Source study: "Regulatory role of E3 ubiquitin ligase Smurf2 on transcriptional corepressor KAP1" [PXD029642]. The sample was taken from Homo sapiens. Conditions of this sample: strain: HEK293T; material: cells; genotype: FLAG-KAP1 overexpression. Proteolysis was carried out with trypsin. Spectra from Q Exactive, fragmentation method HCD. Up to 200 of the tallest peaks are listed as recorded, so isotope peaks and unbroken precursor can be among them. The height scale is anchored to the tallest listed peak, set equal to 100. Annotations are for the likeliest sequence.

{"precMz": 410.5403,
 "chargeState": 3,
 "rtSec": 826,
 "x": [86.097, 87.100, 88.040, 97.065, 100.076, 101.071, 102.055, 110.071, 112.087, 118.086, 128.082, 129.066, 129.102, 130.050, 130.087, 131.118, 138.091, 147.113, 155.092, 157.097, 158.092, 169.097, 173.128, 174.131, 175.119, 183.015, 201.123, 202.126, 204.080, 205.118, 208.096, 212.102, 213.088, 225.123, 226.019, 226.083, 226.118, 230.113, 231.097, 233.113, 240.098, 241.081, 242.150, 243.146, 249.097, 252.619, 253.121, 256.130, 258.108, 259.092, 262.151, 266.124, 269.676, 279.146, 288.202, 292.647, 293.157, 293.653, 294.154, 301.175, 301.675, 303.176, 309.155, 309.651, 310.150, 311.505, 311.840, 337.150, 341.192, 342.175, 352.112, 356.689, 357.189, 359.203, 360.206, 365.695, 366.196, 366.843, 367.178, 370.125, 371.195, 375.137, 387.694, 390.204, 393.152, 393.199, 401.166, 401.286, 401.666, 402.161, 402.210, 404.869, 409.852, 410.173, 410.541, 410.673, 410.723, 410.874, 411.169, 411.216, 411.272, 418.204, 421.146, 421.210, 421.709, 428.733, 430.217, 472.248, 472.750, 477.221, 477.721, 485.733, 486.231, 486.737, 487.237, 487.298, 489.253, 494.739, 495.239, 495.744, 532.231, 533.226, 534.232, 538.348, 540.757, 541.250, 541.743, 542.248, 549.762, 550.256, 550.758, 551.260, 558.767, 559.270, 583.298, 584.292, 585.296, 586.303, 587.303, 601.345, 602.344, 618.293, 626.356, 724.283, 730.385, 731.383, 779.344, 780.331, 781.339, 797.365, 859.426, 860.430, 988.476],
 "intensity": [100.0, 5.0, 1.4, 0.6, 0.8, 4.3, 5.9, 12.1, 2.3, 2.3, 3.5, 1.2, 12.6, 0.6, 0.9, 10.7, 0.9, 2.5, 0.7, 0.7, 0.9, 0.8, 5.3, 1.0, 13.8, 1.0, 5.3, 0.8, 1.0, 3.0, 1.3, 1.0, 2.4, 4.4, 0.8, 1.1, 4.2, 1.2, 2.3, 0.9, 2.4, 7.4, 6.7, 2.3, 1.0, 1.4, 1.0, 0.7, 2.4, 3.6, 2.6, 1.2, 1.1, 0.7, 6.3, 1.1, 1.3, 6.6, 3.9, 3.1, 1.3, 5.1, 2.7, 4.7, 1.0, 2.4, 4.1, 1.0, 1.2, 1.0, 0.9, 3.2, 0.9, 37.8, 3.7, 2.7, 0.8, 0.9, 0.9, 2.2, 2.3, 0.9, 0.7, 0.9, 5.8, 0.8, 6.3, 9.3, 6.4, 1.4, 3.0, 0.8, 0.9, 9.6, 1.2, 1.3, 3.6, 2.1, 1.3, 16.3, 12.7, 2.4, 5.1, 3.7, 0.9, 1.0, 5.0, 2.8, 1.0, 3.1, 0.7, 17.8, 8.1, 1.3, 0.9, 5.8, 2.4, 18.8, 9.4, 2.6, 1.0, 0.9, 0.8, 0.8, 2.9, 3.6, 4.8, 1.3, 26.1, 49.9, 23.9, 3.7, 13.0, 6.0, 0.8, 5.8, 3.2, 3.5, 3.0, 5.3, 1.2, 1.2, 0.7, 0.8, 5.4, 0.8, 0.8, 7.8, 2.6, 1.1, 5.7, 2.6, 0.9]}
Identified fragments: imm L/I 86.097, imm L/I isotope 87.100, imm Q 101.071, imm E 102.055, imm R-NH3 112.087, y(1)-NH3 158.092, y(1) 175.119, b(2)-NH3 225.123, QE-CO internal 230.113, EE-CO internal 231.097, QE-H2O internal 240.098, EE-H2O internal 241.081, b(2) 242.150, NK internal 243.146, QE internal 258.108, EE internal 259.092, y(2) 262.151, y(5)++ 301.175, y(5)++ isotope 301.675, y(3)-H2O 341.192, y(3)-NH3 342.175, y(6)-H2O++ 356.689, y(6)-H2O++ isotope 357.189, y(3) 359.203, y(3) isotope 360.206, y(6)++ 365.695, y(6)++ isotope 366.196, b(3) 371.195, parent-NH3+++ 404.869, parent+++ 410.541, y(7)-H2O++ 421.210, y(7)-H2O++ isotope 421.709, y(7)++ 430.217, y(8)-H2O++ 485.733, y(8)-H2O++ isotope 486.231, y(8)-H2O++ 2nd isotope 486.737, y(8)-H2O++ 3rd isotope 487.237, y(4) 487.298, y(8)++ 494.739, y(8)++ isotope 495.239, y(8)++ 2nd isotope 495.744, y(9)-H2O++ 549.762, y(9)-NH3++ 550.256, y(9)-NH3++ isotope 550.758, y(9)-NH3++ 2nd isotope 551.260, y(9)++ 558.767, y(9)++ isotope 559.270, y(5) 601.345, y(5) isotope 602.344, y(6) 730.385, y(6) isotope 731.383, y(7) 859.426, y(7) isotope 860.430, y(8) 988.476
Potential peptides:
#1 IQEEENKPSR (99%)
Modified residues: none | Monoisotopic mass: 1228.6048 Da | Precursor mass error: -4.6 ppm | Explained intensity: 61% | Cleavages seen: 9 of 9 | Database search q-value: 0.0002 | Source protein: Zinc finger protein 12 (ZNF12, P17014) | Residues: 92-101 | Measured neutral mass: 1228.599 Da